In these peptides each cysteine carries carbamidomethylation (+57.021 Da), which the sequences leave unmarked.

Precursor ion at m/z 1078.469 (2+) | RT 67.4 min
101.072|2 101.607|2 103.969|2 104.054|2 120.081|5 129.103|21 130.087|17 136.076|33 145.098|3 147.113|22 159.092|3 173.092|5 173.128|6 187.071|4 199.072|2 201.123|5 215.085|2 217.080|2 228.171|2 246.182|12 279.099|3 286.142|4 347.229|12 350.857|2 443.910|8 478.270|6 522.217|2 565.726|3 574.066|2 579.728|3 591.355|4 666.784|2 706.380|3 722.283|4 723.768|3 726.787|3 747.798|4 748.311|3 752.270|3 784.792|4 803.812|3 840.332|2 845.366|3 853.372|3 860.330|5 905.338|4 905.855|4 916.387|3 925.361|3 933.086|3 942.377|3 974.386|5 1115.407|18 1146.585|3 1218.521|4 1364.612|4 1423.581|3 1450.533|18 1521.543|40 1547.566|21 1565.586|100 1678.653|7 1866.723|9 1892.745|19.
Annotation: 1565.586 b13; 136.076 imm(Y); 147.113 y1; 1547.566 b13-H2O; 129.103 y1-H2O; 1892.745 b16-H2O; 130.087 y1-NH3; 347.229 y3; 246.182 y2; 1678.653 b14; 173.128 internal-TV-CO; 478.270 y4; 173.092 b2; 201.123 internal-TV; 591.355 y5; 706.380 y6; 145.098 a2; 101.072 imm(Q); 104.054 imm(M); 228.171 y2-H2O
Top candidate: ATYDLAQMPEYEDLMTVK, carrying a calcium ion in place of two protons (+37.947 Da) at an undetermined site
Probability: 40%
Other possibilities: another sequence or form (60%)
Neutral mass: 2154.923 Da

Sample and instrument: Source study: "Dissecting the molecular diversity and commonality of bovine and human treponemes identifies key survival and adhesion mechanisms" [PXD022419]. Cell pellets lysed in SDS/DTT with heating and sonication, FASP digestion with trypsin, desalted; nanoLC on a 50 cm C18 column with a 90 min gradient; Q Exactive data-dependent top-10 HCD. Digestion: trypsin. Recorded on Q Exactive.